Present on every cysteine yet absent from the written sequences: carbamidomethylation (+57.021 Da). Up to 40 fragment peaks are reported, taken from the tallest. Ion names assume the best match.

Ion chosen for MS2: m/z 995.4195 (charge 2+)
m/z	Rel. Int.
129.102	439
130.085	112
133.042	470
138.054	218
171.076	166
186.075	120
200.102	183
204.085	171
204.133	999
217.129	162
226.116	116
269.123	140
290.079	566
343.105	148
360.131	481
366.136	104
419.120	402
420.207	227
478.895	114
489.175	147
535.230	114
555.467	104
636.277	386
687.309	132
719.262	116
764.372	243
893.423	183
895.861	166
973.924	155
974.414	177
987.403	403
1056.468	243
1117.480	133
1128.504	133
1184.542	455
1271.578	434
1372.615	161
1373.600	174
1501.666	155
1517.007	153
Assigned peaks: 204.133 [y2 +GK] | 420.207 [y4 +TD] | 535.230 [y5 +D] | 636.277 [y6 +T] | 764.372 [y7 +K] | 893.423 [y8 +E] | 1056.468 [y9 +Y] | 1184.542 [y11 +GA] | 1271.578 [y12 +S] | 1372.615 [y13 +T] | 1501.666 [y14 +E] | 895.861 [y16^2 +CE] | 200.102 [b2 +[Carbamyl]-GV] | 360.131 [b3 +C] | 489.175 [b4 +E] | 719.262 [b6 +ET] | 129.102 [y1-H2O] | 130.085 [y1-NH3] | 290.079 [internal CE] | 419.120 [internal CEE] | 133.042 [imm C(cam)]
Suggested sequence: [Carbamyl]-GVCEETSGAYEKTDTDGK (confidence 0.99)
Formula: C79H124N22O36S
Cleavages seen: 13 of 17
Species: Homo sapiens
Precursor neutral mass: 1988.824 Da

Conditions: Sample source (organism): Homo sapiens. Conditions of this sample: material: urine; clinical group: healthy; extract: protein fraction (ultrafiltration retentate, digested); fraction: fraction 3-5; method: LC-MS/MS, Q Exactive. Dissociation method: HCD.